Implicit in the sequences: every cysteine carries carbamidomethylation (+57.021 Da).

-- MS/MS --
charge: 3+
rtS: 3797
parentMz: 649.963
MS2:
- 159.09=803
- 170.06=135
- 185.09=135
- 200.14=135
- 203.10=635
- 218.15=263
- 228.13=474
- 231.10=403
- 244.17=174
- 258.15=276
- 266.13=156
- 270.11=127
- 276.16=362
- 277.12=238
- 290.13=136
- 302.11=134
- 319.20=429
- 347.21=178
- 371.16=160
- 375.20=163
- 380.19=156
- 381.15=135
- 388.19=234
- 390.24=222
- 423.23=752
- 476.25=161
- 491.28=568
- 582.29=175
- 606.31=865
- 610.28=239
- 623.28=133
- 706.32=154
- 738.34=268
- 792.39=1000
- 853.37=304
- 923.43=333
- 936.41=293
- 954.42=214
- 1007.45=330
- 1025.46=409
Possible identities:
  TEELHQDTAMWDTATAK (99%)
Calculated monoisotopic mass: 1946.8680 Da
Intensity explained: 70%
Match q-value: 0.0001
From protein: D-galactose/methyl-galactoside binding periplasmic protein MglB (mglB, D5RD12)
Position in protein: 208-224
Protein's organism: Fusobacterium nucleatum
Measured neutral mass: 1946.867 Da
Order not fixed by the main ion series: T1-E2, E3-H5, A16-K17
Assigned peaks: 218.15: y2, 319.20: y3, 390.24: y4, 491.28: y5, 606.31: y6, 792.39: y7, 923.43: y8, 231.10: b2, 610.28: b5, 738.34: b6, 853.37: b7, 954.42: b8, 1025.46: b9, 200.14: y2-18, 388.19: y7-17(2+), 936.41: b8-18, 1007.45: b9-18, 203.10: a2, 582.29: a5, 266.13: internal HQ, 302.11: internal WD, 380.19: internal ELH, 381.15: internal HQD, 159.09: immonium W

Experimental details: The sample derives from Fusobacterium nucleatum subsp. nucleatum ATCC 23726. The sample: strain: ATCC 23726; material: cells; genome: NZ_CP028109.1. The digestion used trypsin. Measured on Orbitrap Fusion (HCD).